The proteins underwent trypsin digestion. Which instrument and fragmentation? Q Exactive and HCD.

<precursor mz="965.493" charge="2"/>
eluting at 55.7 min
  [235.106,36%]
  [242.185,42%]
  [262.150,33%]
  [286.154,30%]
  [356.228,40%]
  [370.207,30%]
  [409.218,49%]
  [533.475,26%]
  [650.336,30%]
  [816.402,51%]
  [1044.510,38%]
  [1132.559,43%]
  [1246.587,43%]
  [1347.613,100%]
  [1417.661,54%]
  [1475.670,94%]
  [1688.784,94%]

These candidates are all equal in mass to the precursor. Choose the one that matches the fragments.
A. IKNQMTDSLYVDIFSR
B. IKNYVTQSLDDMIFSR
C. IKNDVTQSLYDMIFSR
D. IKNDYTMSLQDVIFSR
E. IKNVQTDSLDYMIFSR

It is E, IKNVQTDSLDYMIFSR. The b and y ion matches total 5 for A, 5 for B, 6 for C, 5 for D and 10 for E.

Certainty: high, 98%
Fragment matches: 235.106 int. FS; 242.185 b2; 262.150 y2; 356.228 b3; 409.218 y3; 816.402 y6; 1044.510 y8; 1246.587 y10; 1347.613 y11; 1475.670 y12; 1688.784 y14